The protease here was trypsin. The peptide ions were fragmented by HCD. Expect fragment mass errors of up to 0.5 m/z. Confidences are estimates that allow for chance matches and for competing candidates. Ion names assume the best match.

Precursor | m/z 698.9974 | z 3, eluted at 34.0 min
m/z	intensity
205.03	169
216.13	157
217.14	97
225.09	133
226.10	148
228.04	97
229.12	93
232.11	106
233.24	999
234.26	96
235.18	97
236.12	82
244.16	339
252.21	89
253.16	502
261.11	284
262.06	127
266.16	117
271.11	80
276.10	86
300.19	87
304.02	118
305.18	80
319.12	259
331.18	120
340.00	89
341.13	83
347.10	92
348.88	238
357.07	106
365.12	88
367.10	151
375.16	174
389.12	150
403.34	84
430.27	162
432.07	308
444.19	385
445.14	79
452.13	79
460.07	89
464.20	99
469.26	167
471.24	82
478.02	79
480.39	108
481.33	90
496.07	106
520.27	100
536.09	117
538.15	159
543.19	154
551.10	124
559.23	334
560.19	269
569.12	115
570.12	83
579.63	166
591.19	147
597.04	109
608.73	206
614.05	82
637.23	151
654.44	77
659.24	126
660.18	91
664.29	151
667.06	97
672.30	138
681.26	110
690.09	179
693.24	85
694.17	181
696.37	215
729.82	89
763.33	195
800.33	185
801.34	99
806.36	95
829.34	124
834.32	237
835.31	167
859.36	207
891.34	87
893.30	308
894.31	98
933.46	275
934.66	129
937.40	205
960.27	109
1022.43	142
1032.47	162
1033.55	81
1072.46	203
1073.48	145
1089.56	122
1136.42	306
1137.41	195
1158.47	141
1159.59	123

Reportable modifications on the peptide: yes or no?
No, nothing to report.

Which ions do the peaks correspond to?
y4+ (444.19), y5+ +D (559.23), y6+ +H (696.37), y7+ +Y (859.36), y10+ +PTT (1158.47), y10++ (579.63), y13++ +GWG (729.82), b2+ +DH (253.16), b3+ +N (367.10), b5+ +NG (538.15), b6+ +V (637.23), b6++ (319.12), b7+ +G (694.17), b9+ +WG (937.40), b9++ (469.26), y2-NH3+ (271.11), y4+ M+1 (445.14), y10+ M+1 (1159.59)

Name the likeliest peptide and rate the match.
DHNNGVGWGPTTYHDGVLR
Estimated probability: 0.99
Could also be: -

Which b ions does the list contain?
b2, b3, b5, b6, b7 and b9.

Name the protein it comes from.
Penicillin-binding protein 2B (pbpB, Q07868), residues 345 to 363; number of other genes with the same peptide: 1.